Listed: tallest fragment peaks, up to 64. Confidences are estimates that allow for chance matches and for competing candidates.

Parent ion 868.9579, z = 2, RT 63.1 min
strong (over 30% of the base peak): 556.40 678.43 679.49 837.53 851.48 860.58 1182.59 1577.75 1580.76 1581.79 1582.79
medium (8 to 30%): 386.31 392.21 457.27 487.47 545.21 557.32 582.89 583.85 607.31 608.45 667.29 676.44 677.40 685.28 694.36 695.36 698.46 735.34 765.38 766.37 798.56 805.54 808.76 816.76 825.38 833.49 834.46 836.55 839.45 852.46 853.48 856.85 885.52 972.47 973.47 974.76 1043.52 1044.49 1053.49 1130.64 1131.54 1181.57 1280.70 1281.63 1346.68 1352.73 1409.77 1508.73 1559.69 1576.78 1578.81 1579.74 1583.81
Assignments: 556.40 -> y6, 834.46 -> b6-H2O, 607.31 -> b3, 685.28 -> y7, 765.38 -> b5, 1181.57 -> b9, 677.40 -> b4-NH3, 457.27 -> y5, 392.21 -> b1, 972.47 -> y10, 676.44 -> b4-H2O, 694.36 -> b4, 1280.70 -> b10, 766.37 -> b5 isotope, 386.31 -> y4, 885.52 -> y9, 1043.52 -> y11, 1130.64 -> y12, 798.56 -> y8, 667.29 -> y7-H2O
Suggested sequence: [TMTpro]-SSQSASSLEVAGPGR
Posterior probability: 99%
PTMs: a TMTpro tag on the N-terminus
Error: -0.7 ppm
Bond coverage: 10 of 14
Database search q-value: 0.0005
Taxon: Homo sapiens
Observed mass: 1735.901 Da
Residues the ladder does not order: S2-Q3, G12-R15

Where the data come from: Species of origin: Homo sapiens. Sample details: strain: HEK293; material: streptavidin pulldown of cell lysate; extract: biotinylated proteins (BASU proximity labelling, streptavidin enrichment); mixed conditions: ZIKV sfRNA-BoxB or control RNA motif, Zika virus or mock infection. The proteins were cleaved with trypsin. Tandem mass spectra were obtained on Q Exactive HF by means of CID fragmentation. Fragments were measured at unit resolution, so match them within 0.5 m/z.